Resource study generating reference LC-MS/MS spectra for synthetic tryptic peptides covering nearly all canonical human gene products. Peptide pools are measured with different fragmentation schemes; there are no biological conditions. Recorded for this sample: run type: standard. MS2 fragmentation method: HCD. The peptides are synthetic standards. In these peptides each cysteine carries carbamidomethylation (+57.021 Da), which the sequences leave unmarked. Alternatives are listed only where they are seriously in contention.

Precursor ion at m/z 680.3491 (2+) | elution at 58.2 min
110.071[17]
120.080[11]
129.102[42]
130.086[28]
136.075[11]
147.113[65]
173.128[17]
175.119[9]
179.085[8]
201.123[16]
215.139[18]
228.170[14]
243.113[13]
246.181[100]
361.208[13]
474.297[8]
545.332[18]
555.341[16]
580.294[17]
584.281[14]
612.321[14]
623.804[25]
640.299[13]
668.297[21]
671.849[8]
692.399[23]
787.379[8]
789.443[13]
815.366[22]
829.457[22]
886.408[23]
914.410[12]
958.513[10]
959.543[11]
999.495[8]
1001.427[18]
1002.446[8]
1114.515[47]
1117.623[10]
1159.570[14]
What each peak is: 110.071 -> imm H | 120.080 -> imm F | 129.102 -> y1-H2O+ | 130.086 -> y1-NH3+ | 147.113 -> y1+ | 173.128 -> a2+ | 201.123 -> b2+ | 228.170 -> y2-H2O+ | 246.181 -> y2+ | 361.208 -> y3+ | 474.297 -> y4+ | 545.332 -> y5+ | 580.294 -> y10++ | 623.804 -> y11++ | 668.297 -> b6+ | 692.399 -> y6+ | 787.379 -> a7+ | 815.366 -> b7+ | 829.457 -> y7+ | 886.408 -> b8+ | 958.513 -> y8+ | 999.495 -> b9+ | 1114.515 -> b10+ | 1159.570 -> y10+
Putative peptide: LSSNEHFALDVK [99%]
Formula: C60H94N16O20
Theoretical neutral mass: 1358.6830 Da